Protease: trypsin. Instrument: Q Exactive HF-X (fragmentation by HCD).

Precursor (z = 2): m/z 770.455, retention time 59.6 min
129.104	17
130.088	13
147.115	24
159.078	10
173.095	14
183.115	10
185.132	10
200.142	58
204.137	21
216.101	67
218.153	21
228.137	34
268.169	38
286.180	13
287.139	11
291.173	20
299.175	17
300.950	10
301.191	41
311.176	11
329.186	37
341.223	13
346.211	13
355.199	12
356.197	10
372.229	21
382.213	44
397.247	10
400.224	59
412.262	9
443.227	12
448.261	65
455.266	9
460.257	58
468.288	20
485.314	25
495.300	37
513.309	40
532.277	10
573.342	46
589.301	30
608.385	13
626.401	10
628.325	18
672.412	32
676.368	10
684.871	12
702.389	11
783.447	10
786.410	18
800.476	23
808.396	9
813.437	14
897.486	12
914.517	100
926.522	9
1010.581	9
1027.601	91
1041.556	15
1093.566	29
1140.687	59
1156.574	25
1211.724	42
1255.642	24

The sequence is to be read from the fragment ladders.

The 2+ precursor at m/z 770.455 corresponds to a neutral mass of 1538.895 Da.

y-ion series, C-terminus onward, starting at 19.018 (water plus a proton):
y1 147.115: +128.097 = K
y2 218.153: +71.038 = A
y3 346.211: +128.058 = Q
y4 460.257: +114.046 = N
y5 573.342: +113.085 = L/I
y6 672.412: +99.070 = V
y7 800.476: +128.064 = Q
y8 914.517: +114.041 = N
y9 1027.601: +113.084 = L/I
y10 1140.687: +113.086 = L/I
y11 1211.724: +71.037 = A
From: last y ion; to: whole peptide (MH+); difference: 328.18 = a gap, not read here

b ladder from the N-terminus, baseline proton = 1.007:
b2 159.078: +158.071 = a gap that could be A + S, or G + T
b3 216.101: +57.023 = G
b4 329.186: +113.085 = L/I
b5 400.224: +71.038 = A
b6 513.309: +113.085 = L/I
b7 626.401: +113.092 = L/I

The steps fix [gap 158.071]GLALLNQVLNQAK, where a mass stands for residues that they leave open. L stands for leucine or isoleucine, which have the same mass.

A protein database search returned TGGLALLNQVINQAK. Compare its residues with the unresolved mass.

- TG: calculated 158.069, observed 158.071
Its calculated mass is 1538.878 Da, and the precursor gives 1538.895.

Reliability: 99%
Fragment annotation:
mz,ion
129.104,y1-18
130.088,y1-17
147.115,y1
159.078,b2
185.132,internal-LA
200.142,y2-18
216.101,b3
218.153,y2
228.137,internal-LN
299.175,internal-GGLA
301.191,a4
311.176,b4-18
329.186,b4
341.223,internal-LLN
346.211,y3
356.197,internal-LNQ
372.229,a5
382.213,b5-18
400.224,b5
412.262,internal-ALLN
443.227,y4-17
455.266,internal-LNQV
460.257,y4
485.314,a6
495.300,b6-18
513.309,b6
573.342,y5
608.385,b7-18
626.401,b7
672.412,y6
783.447,y7-17
800.476,y7
897.486,y8-17
914.517,y8
1010.581,y9-17
1027.601,y9
1140.687,y10
1211.724,y11